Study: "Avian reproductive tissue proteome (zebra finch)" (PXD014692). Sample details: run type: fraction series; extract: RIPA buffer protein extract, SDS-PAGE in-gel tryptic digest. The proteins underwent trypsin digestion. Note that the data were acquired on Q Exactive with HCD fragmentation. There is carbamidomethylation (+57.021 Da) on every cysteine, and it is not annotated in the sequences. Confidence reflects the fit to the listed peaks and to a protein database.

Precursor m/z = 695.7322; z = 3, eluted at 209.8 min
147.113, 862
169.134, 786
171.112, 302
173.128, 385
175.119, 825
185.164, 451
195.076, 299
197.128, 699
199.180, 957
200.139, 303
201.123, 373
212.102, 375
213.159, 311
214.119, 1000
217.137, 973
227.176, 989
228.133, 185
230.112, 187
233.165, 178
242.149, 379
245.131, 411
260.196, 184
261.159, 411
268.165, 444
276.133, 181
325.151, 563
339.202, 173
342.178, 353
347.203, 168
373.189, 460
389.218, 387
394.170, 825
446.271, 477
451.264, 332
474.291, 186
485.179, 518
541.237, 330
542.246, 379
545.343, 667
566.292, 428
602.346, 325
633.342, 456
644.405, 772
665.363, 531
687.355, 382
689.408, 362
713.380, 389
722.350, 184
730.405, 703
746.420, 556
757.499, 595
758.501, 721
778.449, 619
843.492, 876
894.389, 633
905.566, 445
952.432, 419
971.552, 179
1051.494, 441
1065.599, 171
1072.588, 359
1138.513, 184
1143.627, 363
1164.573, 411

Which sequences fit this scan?
MLQFLLPVATQIQQDVIK
Estimated probability: 0.99

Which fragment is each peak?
{"y1": 147.113, "y2": 260.196, "y4": 474.291, "y5": 602.346, "y6": 730.405, "y8": 971.552, "y9": 1072.588, "y10": 1143.627, "b2": 245.131, "b3": 373.189, "b5": 633.342, "b6": 746.420, "b7": 843.492, "y6-17": 713.380, "a2": 217.137, "int. PVA": 268.165, "int. LQF": 389.218}

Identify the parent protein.
Protein C10 (B5FZA5), residues 52 to 69 (other genes whose proteins hold it: 1).